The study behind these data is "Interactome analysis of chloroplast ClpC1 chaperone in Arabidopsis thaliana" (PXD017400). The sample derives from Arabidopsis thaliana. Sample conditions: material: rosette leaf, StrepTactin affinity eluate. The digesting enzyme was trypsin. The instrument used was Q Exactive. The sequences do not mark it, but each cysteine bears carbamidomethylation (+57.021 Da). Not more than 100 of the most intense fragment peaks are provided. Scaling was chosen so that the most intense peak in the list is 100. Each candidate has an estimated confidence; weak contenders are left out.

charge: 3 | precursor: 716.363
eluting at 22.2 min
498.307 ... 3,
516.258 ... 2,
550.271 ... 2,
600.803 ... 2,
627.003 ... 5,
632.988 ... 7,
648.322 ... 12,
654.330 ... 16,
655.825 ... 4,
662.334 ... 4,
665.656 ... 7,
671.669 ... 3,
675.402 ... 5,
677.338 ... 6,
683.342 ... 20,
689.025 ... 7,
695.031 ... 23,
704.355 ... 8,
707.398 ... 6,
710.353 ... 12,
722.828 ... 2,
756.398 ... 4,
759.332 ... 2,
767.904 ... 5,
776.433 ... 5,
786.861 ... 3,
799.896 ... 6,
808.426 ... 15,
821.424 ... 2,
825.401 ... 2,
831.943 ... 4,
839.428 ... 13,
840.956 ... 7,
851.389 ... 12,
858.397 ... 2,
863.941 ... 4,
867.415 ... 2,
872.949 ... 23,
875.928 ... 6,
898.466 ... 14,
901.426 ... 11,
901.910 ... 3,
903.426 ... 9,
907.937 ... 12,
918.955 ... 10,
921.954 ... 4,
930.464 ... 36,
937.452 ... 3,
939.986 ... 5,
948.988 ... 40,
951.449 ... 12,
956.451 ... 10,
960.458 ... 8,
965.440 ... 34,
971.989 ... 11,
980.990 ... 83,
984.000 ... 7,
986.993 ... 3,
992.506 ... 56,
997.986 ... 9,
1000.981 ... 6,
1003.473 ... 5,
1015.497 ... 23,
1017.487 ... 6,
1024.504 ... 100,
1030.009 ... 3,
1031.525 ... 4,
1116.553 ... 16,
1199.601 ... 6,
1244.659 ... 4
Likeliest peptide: VSTDESDRLLKM[+15.9949]EETLHK
ID confidence: confident, 99%
Modifications: oxidation on M12; Cleavages seen: 13 of 17; From protein: Chaperone protein ClpC1, chloroplastic (CLPC1, Q9FI56); Protein positions: 591-608; Measured neutral mass: 2146.067 Da
Peak labels: {"y(4)": 498.307, "y(6) +EE": 756.398, "y(7) +M[+15.9949]": 903.426, "y(8) +K": 1031.525, "y(8)²⁺": 516.258, "y(11)²⁺ +RLL": 707.398, "y(13)²⁺ +SD": 808.426, "y(14)²⁺ +E": 872.949, "y(15)²⁺ +D": 930.464, "y(16)²⁺ +T": 980.990, "y(16)³⁺": 654.330, "y(17)²⁺ +S": 1024.504, "y(17)³⁺": 683.342, "b(9)": 1003.473, "b(10) +L": 1116.553, "b(11) +K": 1244.659, "b(14)²⁺ +M[+15.9949]EE": 825.401, "b(15)²⁺ +T": 875.928, "b(17)²⁺ +LH": 1000.981, "y(7)-CH4SO": 839.428, "y(11)-CH4SO²⁺": 675.402, "y(13)-CH4SO²⁺": 776.433, "y(14)-CH4SO²⁺": 840.956, "y(14)-H2O²⁺": 863.941, "y(15)-CH4SO²⁺": 898.466, "y(15)-NH3²⁺": 921.954, "y(16)-CH4SO²⁺": 948.988, "y(16)-H2O²⁺": 971.989, "y(17)-CH4SO²⁺": 992.506, "y(17)-H2O²⁺": 1015.497, "b(10)-NH3²⁺": 550.271, "b(15)-NH3²⁺": 867.415, "parent-CH4SO³⁺": 695.031, "parent-H2O³⁺": 710.353}